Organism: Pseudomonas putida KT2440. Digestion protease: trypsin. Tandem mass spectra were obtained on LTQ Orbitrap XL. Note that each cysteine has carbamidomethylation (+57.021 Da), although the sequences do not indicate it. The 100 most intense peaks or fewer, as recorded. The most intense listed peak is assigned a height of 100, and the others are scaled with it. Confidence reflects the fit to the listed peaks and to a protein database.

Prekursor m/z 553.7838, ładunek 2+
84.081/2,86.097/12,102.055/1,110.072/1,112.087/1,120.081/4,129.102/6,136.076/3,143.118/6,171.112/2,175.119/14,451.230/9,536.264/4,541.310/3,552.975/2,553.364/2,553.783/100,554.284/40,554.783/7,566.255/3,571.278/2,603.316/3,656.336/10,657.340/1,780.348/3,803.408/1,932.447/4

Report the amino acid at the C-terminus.
R, arginine.

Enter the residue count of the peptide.
Length: 9 residues.

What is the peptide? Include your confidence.
GLRVDDFER (secure, 99%)

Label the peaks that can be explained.
86.097 = imm L/I, 102.055 = imm E, 112.087 = imm R-NH3, 120.081 = imm F, 143.118 = a2, 171.112 = b2, 175.119 = y1, 451.230 = y3, 541.310 = b5, 553.783 = p 2+, 554.284 = p 2+ 13C, 554.783 = p 2+ 13C2, 566.255 = y4, 656.336 = b6, 657.340 = b6 13C, 780.348 = y6, 803.408 = b7, 932.447 = b8

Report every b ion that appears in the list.
b2, b5, b6, b7 and b8.

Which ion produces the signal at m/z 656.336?
Peak m/z 656.336 -> b6: the first 6 residues (GLRVDD), charge 1+.

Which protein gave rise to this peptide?
Aminopeptidase (PP_0750, Q88PU8), residues 52 to 60.

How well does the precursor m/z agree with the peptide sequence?
The deviation from the calculated m/z of 553.7831 is +1.3 ppm.